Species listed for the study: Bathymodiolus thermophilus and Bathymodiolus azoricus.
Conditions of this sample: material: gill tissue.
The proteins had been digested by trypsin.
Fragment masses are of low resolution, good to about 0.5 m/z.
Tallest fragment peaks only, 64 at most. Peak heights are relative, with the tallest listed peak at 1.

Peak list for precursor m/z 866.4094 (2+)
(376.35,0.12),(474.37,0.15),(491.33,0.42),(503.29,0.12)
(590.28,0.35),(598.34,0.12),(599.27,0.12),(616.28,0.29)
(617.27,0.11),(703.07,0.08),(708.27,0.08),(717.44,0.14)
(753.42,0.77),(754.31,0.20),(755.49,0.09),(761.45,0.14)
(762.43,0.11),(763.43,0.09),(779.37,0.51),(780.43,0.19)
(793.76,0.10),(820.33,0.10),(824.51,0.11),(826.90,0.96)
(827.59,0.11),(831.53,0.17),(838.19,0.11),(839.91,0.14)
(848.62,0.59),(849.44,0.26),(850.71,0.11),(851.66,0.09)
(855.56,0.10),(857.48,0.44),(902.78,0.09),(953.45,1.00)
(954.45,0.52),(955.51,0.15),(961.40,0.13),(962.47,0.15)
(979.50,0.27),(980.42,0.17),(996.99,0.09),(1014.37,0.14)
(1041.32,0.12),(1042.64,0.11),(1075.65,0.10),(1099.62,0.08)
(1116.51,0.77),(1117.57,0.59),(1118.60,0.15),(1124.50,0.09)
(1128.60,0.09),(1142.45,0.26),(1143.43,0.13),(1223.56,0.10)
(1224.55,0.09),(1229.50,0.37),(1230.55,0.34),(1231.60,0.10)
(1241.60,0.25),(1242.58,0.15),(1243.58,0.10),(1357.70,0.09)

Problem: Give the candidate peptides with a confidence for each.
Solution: DSDGQLYSLYVDTQK
Probability correct: 0.99
Alternatives: none

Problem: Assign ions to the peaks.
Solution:
376.35	y3
491.33	y4
503.29	b5
590.28	y5
598.34	b6-H2O
616.28	b6
617.27	b6 isotope
753.42	y6
754.31	y6 isotope
761.45	b7-H2O
779.37	b7
780.43	b7 isotope
857.48	parent-H2O++
953.45	y8
954.45	y8 isotope
961.40	b9-H2O
962.47	b9-NH3
979.50	b9
980.42	b9 isotope
1116.51	y9
1117.57	y9 isotope
1124.50	b10-H2O
1142.45	b10
1143.43	b10 isotope
1223.56	b11-H2O
1229.50	y10
1230.55	y10 isotope
1241.60	b11
1242.58	b11 isotope
1357.70	y11

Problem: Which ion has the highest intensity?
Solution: Identity of m/z 953.45: y8 - the last 8 residues (SLYVDTQK), charge 1+.

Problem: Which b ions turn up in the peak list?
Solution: b5, b6, b7, b9, b10 and b11.

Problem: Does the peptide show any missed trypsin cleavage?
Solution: It has none.

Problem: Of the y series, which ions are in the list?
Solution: y3, y4, y5, y6, y8, y9, y10 and y11.